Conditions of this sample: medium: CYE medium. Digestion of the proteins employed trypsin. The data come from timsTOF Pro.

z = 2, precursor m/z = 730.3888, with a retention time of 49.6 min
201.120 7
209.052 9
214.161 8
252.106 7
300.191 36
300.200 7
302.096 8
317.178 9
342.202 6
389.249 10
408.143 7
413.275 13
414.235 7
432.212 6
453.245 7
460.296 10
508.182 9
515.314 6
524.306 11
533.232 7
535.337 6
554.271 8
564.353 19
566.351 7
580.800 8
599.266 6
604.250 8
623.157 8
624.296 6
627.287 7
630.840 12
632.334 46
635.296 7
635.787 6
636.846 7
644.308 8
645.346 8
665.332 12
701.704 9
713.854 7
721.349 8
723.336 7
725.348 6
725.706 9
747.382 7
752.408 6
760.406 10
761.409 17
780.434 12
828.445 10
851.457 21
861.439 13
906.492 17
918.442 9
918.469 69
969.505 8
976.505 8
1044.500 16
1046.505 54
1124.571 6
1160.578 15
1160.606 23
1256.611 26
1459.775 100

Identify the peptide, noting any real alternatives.
SLVIEGTQGDATLR (very high, 99%)

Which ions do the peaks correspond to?
1459.775 parent; 918.469 y_9; 632.334 y_6; 300.191 b_3; 1160.578 y_11; 861.439 y_8; 413.275 b_4; 524.306 b_5-H2O; 828.445 b_8; 760.406 y_7; 460.296 y_4; 389.249 y_3; 580.800 y_11++; 201.120 b_2; 342.202 int(VIE)

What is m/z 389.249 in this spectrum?
The peak at m/z 389.249 is the ion y_3, which here means the last 3 residues (TLR), charge 1+.